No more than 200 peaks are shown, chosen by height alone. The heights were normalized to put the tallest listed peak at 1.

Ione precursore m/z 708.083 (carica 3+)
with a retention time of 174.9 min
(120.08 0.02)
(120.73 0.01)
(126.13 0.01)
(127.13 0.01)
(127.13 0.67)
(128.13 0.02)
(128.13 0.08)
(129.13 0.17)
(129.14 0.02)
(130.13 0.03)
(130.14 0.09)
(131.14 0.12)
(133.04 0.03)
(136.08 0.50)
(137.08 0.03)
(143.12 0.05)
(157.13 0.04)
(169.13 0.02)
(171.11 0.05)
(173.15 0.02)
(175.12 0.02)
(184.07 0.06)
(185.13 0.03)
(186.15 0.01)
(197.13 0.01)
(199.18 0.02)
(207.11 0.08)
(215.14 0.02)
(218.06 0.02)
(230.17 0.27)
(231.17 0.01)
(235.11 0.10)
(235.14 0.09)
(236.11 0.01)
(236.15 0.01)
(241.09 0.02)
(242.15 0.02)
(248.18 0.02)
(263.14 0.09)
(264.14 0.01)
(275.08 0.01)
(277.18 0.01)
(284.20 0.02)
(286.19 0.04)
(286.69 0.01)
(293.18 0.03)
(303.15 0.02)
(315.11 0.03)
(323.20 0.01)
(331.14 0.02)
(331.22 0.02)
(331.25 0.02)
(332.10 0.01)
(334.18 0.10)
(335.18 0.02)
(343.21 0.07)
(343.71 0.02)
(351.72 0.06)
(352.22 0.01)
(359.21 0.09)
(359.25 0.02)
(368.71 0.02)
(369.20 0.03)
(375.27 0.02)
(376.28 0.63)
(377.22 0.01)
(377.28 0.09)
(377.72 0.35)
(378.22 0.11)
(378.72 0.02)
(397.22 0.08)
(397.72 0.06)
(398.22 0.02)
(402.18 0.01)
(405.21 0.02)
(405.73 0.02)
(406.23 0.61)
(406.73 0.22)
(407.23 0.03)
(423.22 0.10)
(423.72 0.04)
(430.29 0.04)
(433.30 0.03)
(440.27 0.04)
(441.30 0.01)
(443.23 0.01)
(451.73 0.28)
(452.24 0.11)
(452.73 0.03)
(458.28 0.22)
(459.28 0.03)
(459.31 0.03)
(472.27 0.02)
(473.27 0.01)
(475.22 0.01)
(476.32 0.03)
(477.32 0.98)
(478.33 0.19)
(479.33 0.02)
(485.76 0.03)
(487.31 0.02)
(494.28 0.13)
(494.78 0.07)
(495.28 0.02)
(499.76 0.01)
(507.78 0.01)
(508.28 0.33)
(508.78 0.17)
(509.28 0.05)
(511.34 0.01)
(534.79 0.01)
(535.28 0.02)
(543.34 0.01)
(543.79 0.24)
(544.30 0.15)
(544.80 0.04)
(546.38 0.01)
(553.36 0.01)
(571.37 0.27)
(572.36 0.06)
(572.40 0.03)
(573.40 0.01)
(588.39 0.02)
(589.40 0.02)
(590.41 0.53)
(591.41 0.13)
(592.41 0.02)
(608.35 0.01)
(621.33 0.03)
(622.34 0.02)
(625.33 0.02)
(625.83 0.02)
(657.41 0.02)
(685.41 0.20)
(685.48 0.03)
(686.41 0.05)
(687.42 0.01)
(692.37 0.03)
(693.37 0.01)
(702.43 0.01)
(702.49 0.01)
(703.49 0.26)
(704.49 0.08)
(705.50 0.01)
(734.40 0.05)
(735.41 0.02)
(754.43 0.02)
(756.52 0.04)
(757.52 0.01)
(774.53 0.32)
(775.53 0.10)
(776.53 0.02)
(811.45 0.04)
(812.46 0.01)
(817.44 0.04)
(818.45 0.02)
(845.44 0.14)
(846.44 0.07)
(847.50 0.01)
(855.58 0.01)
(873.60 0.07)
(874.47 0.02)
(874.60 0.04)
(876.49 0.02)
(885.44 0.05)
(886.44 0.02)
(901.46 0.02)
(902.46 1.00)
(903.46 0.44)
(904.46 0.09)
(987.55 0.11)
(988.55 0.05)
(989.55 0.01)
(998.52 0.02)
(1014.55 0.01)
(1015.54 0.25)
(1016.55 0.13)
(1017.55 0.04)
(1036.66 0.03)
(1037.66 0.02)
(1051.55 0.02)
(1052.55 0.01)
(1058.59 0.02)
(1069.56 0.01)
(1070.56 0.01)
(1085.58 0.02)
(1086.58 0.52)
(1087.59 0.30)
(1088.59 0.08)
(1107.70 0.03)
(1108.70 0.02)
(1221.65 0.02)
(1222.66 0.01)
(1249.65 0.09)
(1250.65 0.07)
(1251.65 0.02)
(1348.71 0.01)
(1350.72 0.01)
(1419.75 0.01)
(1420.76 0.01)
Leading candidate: [+229.1629]-EVLNC[+57.0215]GIAYVALLTK[+229.1629]
ID confidence: 0.99
Molecular formula: C91[13C]8H166N20[15N]2O26S
Bonds covered: 14 of 14
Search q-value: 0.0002
Protein: Interferon-induced protein 44-like (IFI44L, Q53G44)
Location: 345-359
Taxon: Homo sapiens
Neutral mass: 2121.227 Da
Residues whose order the peaks leave open: none
Assigned peaks:
b6	902.46
y2	477.32
reporter ion	127.13
y1	376.28
y3	590.41
b8	1086.58
imm(Y)	136.08
b6 isotope	903.46
y5	774.53
b8 isotope	1087.59
tag ion	230.17
b3	571.37
y4	703.49
b7	1015.54
b2	458.28
b4	685.41
y2 isotope	478.33
reporter ion	129.13
b5	845.44
y3 isotope	591.41
b7 isotope	1016.55
reporter ion	131.14
a7	987.55
internal-AY	235.11
internal-AYV	334.18
y5 isotope	775.53
b9	1249.65
reporter ion	130.14
internal-YV	263.14
b1	359.21
internal-YV-28	235.14
y1 isotope	377.28
y4 isotope	704.49
b8 2nd isotope	1088.59
reporter ion	128.13
internal-AY-28	207.11
b9 isotope	1250.65
y6	873.60
b5 isotope	846.44
internal-GI-28	143.12
a7 isotope	988.55
b4 isotope	686.41
b6-17	885.44
internal-GI	171.11
b2-18	440.27
y5-18	756.52
a2	430.29
a5	817.44
y6 isotope	874.60
internal-IA-28	157.13
b7 2nd isotope	1017.55
b2 isotope	459.28
imm(Y) isotope	137.08
y3-18	572.40
y2-18	459.31
y7	1036.66
internal-IA	185.13
imm(C(cam))	133.04
y4-18	685.48
reporter ion	130.13
y8	1107.70
a1	331.22
b6-17 isotope	886.44
y5 2nd isotope	776.53
a9	1221.65
internal-C[+57.0215]G	218.06
reporter ion	129.14
internal-GIA	242.15
a6	874.47
internal-GIAY	405.21
y2 2nd isotope	479.33
internal-LT	215.14
y7 isotope	1037.66
y1-17	359.25
internal-C[+57.0215]GI	331.14
a8	1058.59
reporter ion	128.13
internal-VAL	284.20
y8 isotope	1108.70
b9 2nd isotope	1251.65
b7-17	998.52
internal-AYV isotope	335.18
y3 2nd isotope	592.41
a5 isotope	818.45
a4	657.41
internal-YV-28 isotope	236.15
internal-NC[+57.0215]G	332.10
b8-17 isotope	1070.56
b10	1348.71
y6-18	855.58
internal-LT-18	197.13
b11 isotope	1420.76
b11	1419.75
internal-YV isotope	264.14
internal-AY isotope	236.11
y4 2nd isotope	705.50
a9 isotope	1222.66
b3-18	553.36
reporter ion	127.13
b4 2nd isotope	687.42
reporter ion	126.13
internal-NC[+57.0215]	275.08
tag ion isotope	231.17
y5-18 isotope	757.52
b8-17	1069.56
y3-18 isotope	573.40
a7 2nd isotope	989.55
internal-C[+57.0215]GIA	402.18

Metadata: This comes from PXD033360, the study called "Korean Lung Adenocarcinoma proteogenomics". The specimen is from Homo sapiens. The peptides come from proteins digested with trypsin. Which instrument and fragmentation? Q Exactive and HCD.